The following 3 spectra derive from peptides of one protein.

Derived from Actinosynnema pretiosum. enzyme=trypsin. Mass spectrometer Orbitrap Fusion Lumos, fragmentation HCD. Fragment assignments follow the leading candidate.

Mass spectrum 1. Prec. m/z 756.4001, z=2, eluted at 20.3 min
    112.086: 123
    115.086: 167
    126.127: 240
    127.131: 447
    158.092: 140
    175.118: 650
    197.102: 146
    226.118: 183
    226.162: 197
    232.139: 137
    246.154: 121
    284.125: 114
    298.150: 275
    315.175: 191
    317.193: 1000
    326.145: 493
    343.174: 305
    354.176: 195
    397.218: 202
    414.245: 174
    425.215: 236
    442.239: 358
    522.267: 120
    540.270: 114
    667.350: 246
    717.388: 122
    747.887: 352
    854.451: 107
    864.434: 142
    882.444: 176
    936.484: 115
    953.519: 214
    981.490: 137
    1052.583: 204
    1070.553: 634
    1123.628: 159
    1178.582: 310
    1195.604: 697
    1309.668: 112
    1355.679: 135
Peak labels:
  175.118 y1
  246.154 y2
  317.193 y3
  717.388 y7
  1070.553 y10
  1355.679 y13
  343.174 b3
  442.239 b4
  667.350 b6
  882.444 b8
  1195.604 b11
  158.092 y1-NH3
  197.102 b2-NH3
  326.145 b3-NH3
  425.215 b4-NH3
  522.267 b5-NH3
  864.434 b8-H2O
  1178.582 b11-NH3
  315.175 a3
  414.245 a4
  854.451 a8
  747.887 parent-NH3++
  226.118 internal-PQ
  354.176 internal-PQQ
  112.086 R-NH3 immonium
Best hit: RGEVPQQSVVDAAR - 99%

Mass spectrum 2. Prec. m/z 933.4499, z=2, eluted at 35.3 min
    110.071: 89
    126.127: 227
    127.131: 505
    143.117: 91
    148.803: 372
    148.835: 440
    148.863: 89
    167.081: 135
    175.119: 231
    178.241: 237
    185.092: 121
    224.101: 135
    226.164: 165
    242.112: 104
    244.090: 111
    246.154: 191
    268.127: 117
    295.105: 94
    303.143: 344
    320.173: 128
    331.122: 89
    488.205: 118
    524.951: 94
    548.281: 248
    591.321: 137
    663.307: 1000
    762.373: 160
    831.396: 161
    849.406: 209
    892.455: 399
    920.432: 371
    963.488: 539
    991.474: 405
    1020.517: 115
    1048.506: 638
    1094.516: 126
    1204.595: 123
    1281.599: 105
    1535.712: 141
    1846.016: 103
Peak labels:
  320.173 b2
  548.281 b4
  663.307 b5
  762.373 b6
  849.406 b7
  920.432 b8
  991.474 b9
  1048.506 b10
  1535.712 b15
  303.143 b2-NH3
  831.396 b7-H2O
  963.488 a9
  167.081 internal-PS-H2O
  185.092 internal-PS
  224.101 internal-GPS-H2O
  242.112 internal-GPS
  244.090 internal-DAG
  331.122 internal-SDAG
Best hit: YRIDDVSAAGPSTSDAGLA - 99%

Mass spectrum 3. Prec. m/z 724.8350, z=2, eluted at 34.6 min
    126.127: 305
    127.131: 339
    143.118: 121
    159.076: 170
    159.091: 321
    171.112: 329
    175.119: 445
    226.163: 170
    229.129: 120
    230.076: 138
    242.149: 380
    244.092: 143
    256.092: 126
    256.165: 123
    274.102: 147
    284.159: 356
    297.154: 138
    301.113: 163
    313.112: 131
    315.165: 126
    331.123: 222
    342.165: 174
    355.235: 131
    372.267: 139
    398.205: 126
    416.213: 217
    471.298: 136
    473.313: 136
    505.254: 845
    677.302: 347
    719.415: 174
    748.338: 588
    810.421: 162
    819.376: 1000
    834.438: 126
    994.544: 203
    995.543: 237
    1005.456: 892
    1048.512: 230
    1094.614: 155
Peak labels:
  175.119 y1
  505.254 y4
  677.302 y6
  748.338 y7
  819.376 y8
  1005.456 y9
  159.076 b2
  274.102 b3
  331.123 b4
  229.129 y2-NH3
  256.092 b3-H2O
  313.112 b4-H2O
  143.118 internal-GL-CO
  171.112 internal-GL
  230.076 internal-GDG
  244.092 internal-DQ
  301.113 internal-GDQ
  159.091 W immonium
Best hit: TGDGLWAAGDQMAR - 99%

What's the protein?
Pyruvate dehydrogenase E1 component (aceE, A0AA45LD23).

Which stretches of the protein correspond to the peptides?
TGDGLWAAGDQMAR (631-644), RGEVPQQSVVDAAR (886-899), YRIDDVSAAGPSTSDAGLA (901-919).

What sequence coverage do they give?
5%, that is 47 of 919 residues.